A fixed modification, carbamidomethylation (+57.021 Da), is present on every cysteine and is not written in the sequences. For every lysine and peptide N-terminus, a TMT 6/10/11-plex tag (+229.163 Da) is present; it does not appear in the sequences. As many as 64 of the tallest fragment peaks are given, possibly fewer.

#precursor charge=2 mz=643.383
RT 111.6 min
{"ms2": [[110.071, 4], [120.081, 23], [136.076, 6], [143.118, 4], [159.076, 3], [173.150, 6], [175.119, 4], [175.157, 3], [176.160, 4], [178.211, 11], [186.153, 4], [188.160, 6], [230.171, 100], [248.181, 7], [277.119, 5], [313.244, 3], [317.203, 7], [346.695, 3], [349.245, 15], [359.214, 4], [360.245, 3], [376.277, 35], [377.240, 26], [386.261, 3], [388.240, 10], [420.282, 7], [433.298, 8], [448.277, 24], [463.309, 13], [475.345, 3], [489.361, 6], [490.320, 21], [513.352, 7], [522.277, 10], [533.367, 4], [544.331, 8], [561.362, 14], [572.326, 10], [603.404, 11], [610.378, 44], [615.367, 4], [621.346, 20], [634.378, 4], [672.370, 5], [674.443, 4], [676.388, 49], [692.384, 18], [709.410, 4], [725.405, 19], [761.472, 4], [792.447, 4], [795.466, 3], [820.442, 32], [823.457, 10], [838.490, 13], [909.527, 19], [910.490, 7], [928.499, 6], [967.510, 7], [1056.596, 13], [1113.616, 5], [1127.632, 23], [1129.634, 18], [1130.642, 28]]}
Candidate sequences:
1. FALDFSK (near certain)
Mods: only the fixed ones | Intensity explained: 53% | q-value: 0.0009 | Source protein: Serpin B10 (SERPINB10, A0ABI7X796) | Residues: 11-17 | Protein's organism: Felis catus
Annotated peaks: imm F (120.08); whole tag (230.17); a1 (349.25); y1 (376.28); b1 (377.24); a2 (420.28); b2 (448.28); y2 (463.31); a3 (533.37); b3 (561.36); y3 (610.38); precursor-H2O^2 (634.38); b4 (676.39); y4 (725.41); a5 (795.47); b5 (823.46); y5 (838.49); y6 (909.53); b6 (910.49)

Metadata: The sample was sourced from Felis catus. Proteins were cut into peptides with trypsin. The instrument in this experiment was Orbitrap Fusion Lumos.